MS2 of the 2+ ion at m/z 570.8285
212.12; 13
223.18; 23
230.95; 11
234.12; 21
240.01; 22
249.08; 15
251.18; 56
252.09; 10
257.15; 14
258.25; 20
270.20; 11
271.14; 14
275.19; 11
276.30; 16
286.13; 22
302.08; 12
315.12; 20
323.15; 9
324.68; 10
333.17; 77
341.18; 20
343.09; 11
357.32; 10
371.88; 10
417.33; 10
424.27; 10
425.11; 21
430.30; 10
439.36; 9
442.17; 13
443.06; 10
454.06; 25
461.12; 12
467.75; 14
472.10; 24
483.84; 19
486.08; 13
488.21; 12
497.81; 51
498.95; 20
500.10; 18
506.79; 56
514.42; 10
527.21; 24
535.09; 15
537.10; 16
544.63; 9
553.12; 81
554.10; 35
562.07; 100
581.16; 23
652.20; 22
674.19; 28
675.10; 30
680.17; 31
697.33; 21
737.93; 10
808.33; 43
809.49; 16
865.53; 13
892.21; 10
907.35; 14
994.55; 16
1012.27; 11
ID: RNPVNVKGEK [almost certain, 99%]
Mods: none; Formula: C48H85N17O15; Theoretical neutral mass: 1139.6411 Da; Mass error: +1.2 ppm; Explained intensity: 31%; Backbone bonds with an ion: 7 of 9; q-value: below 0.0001; From protein: Succinate dehydrogenase iron-sulfur subunit (sdhB, P08066); Location: 45-54; Protein's organism: Bacillus subtilis
Fragment ions: y3 333.17, y4 461.12, y6 674.19, b2 271.14, b5 581.16, b6 680.17, b7 808.33, b8 865.53, b9 994.55, b9^2 497.81, p-H2O^2 562.07, b7 iso1 809.49

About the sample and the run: The sample derives from Bacillus subtilis subsp. subtilis NCIB 3610 = ATCC 6051 = DSM 10. Enzyme: trypsin. Frag. method: HCD. Fragment masses are of low resolution, good to about 0.5 m/z.